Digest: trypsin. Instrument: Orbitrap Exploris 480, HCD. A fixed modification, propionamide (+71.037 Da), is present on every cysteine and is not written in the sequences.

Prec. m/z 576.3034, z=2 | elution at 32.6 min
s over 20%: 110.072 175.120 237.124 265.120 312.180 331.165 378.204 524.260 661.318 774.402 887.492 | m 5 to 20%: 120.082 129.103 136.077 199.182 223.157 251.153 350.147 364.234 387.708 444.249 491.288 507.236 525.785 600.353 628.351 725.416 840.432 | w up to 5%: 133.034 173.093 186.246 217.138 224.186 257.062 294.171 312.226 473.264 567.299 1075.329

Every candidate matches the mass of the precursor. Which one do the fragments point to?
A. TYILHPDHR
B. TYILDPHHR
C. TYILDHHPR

Choice A (TYILHPDHR). The b and y ion matches total 15 for A, 13 for B and 11 for C.

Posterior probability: 99%
Peaks accounted for:
175.12 y1+
312.18 y2+
524.26 y4+
661.32 y5+
331.17 y5++
774.40 y6+
387.71 y6++
887.49 y7+
444.25 y7++
525.79 y8++
265.12 b2+
378.20 b3+
491.29 b4+
628.35 b5+
840.43 b7+
294.17 y2-H2O+
507.24 y4-NH3+
237.12 a2+
600.35 a5+
567.30 prec-H2O++
223.16 int. LH-CO
251.15 int. LH
350.15 int. HPD
364.23 int. ILH
110.07 H immonium
136.08 Y immonium